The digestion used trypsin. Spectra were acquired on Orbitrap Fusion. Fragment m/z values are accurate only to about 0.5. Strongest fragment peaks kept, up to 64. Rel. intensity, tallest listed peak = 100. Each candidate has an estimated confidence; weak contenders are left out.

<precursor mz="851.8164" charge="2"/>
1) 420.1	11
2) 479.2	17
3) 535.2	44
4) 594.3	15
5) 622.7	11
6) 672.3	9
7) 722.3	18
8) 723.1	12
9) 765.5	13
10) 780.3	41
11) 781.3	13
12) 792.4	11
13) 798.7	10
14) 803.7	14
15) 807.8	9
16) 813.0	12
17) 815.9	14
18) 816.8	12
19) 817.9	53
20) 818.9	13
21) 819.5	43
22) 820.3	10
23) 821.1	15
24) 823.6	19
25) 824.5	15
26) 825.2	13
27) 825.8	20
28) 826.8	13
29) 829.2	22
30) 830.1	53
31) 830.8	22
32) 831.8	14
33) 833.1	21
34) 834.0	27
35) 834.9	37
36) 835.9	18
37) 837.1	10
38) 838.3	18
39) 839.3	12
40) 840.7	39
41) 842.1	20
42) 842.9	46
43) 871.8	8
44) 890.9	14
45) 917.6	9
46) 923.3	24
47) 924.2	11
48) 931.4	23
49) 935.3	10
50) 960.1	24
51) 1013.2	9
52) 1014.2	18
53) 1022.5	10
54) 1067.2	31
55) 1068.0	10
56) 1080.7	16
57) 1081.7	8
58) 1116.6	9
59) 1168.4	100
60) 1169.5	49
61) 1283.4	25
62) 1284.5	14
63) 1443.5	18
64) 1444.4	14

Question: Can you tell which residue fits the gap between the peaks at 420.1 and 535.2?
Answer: The observed gap, 115.1, agrees with the residue mass of aspartate (D), 115.0.

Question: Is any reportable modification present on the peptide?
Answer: Yes, modified as follows: carbamidomethylation on C1, carbamidomethylation on C3 and carbamidomethylation on C12.

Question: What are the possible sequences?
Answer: C[Carbamidomethyl]VC[Carbamidomethyl]DPGYAGEDC[Carbamidomethyl]GSR (prob. 0.99)

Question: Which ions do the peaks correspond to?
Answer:
  479.2 y4
  594.3 y5
  780.3 y7
  1014.2 y9
  1168.4 y11
  1283.4 y12
  1443.5 y13
  722.3 y13++
  420.1 b3
  535.2 b4
  923.3 b8
  842.9 precursor-H2O++
  781.3 y7 13C
  924.2 b8 13C
  1169.5 y11 13C
  1284.5 y12 13C
  1444.4 y13 13C

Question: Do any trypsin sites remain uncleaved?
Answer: It has none.

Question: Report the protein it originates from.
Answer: Tenascin XB (TNXB, A0A9L0RCA7), residues 326 to 340.

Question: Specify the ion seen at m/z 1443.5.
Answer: The ion y13 accounts for m/z 1443.5: the last 13 residues (CDPGYAGEDCGSR), charge 1+.

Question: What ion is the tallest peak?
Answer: The ion y11 gives the peak at m/z 1168.4; it corresponds to the last 11 residues (PGYAGEDCGSR), charge 1+.